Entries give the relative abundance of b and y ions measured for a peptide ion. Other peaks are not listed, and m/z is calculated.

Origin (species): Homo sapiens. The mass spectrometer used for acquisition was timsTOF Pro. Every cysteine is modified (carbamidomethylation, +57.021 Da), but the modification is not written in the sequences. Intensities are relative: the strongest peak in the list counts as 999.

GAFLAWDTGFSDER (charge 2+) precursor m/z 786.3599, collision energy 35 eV
389.218;260 <b_4>
419.188;786 <y_3>
460.255;999 <b_5>
506.221;453 <y_4>
646.335;160 <b_6>
710.310;626 <y_6>
811.358;586 <y_7>
926.385;626 <y_8>
1112.464;500 <y_9>
1183.501;326 <y_10>
1443.654;320 <y_12>

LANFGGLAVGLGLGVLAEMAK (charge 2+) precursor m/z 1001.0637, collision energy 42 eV
560.283;988 <b_6>
662.354;955 <y_6>
818.444;766 <y_8>
843.472;810 <b_9>
988.550;943 <y_10>
1013.578;999 <b_11>

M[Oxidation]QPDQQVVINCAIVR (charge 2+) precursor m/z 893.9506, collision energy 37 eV
274.187;423 <y_2>
276.101;307 <b_2>
373.154;227 <b_3>
458.309;296 <y_4>
488.181;301 <b_4>
616.240;407 <b_5>
618.339;418 <y_5>
732.382;571 <y_6>
744.298;999 <b_6>
843.367;518 <b_7>
845.466;814 <y_7>
942.435;365 <b_8>
944.535;402 <y_8>
1043.603;122 <y_9>
1055.519;301 <b_9>
1171.662;222 <y_10>
1329.593;270 <b_11>

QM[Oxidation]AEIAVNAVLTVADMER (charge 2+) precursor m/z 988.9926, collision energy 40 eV
276.101;419 <b_2>
476.181;971 <b_4>
550.229;435 <y_4>
589.265;430 <b_5>
621.266;502 <y_5>
660.302;999 <b_6>
720.334;419 <y_6>
759.371;324 <b_7>
821.382;318 <y_7>
873.413;346 <b_8>
934.466;569 <y_8>
944.451;497 <b_9>
1033.535;447 <y_9>
1043.519;374 <b_10>
1104.572;312 <y_10>
1156.603;380 <b_11>
1218.615;312 <y_11>
1317.683;982 <y_12>

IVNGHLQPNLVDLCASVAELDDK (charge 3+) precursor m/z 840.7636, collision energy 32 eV
377.167;435 <y_3>
487.264;606 <b_9^2>
490.251;458 <y_4>
543.806;680 <b_10^2>
554.253;999 <y_10^2>
593.341;449 <b_11^2>
610.795;444 <y_11^2>
619.293;365 <y_5>
634.367;259 <b_6>
650.854;42 <b_12^2>
668.308;347 <y_12^2>
690.330;509 <y_6>
707.396;731 <b_13^2>
717.843;537 <y_13^2>
762.426;920 <b_7>
787.411;384 <b_14^2>
789.399;291 <y_7>
822.930;301 <b_15^2>
859.478;324 <b_8>
876.431;796 <y_8>
879.933;412 <y_16^2>
915.980;42 <b_17^2>
947.468;324 <y_9>
951.499;296 <b_18^2>
973.521;194 <b_9>
1000.504;375 <y_18^2>
1016.020;338 <b_19^2>
1086.605;282 <b_10>
1107.499;194 <y_10>
1204.100;361 <y_22^2>
1220.583;361 <y_11>
1300.701;213 <b_12>
1335.610;102 <y_12>